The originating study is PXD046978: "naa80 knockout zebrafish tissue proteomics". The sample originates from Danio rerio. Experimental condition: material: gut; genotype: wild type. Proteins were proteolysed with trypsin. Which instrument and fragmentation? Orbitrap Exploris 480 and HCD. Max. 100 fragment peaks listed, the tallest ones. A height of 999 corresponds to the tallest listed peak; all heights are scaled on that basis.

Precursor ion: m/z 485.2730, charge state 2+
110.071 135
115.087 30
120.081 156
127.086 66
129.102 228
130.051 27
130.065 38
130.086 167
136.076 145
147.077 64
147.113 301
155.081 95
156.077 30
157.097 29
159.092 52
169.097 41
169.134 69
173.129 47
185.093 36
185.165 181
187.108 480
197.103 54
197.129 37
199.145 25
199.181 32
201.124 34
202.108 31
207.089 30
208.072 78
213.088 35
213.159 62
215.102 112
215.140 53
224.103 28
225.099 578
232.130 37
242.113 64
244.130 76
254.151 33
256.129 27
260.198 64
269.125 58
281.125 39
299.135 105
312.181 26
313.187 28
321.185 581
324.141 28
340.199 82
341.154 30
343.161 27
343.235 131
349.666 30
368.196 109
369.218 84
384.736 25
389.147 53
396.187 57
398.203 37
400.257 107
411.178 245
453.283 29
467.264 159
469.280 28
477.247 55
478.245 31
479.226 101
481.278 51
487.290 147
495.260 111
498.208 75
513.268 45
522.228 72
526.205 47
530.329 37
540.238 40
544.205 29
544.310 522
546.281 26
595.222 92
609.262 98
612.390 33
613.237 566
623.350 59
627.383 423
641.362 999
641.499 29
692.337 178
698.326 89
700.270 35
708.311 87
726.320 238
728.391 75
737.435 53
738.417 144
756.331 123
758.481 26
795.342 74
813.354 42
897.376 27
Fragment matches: 129.102 -> y1-H2O, 130.086 -> y1-NH3, 147.113 -> y1, 187.108 -> a2, 215.102 -> b2, 260.198 -> y2, 343.161 -> b3, 479.226 -> b5-H2O, 530.329 -> y5, 627.383 -> y6, 692.337 -> b7-H2O, 738.417 -> y7-NH3
Candidate sequences:
1. DVQPGNVLK, probability 98%
Chemical formula: C42H72N12O14 | Calculated monoisotopic mass: 968.5291 Da | Precursor error: +2.4 ppm | Explained intensity: 21% | Organism: Danio rerio | Neutral mass: 968.531 Da | Order not shown by the fragments: D1-V2, G5-V7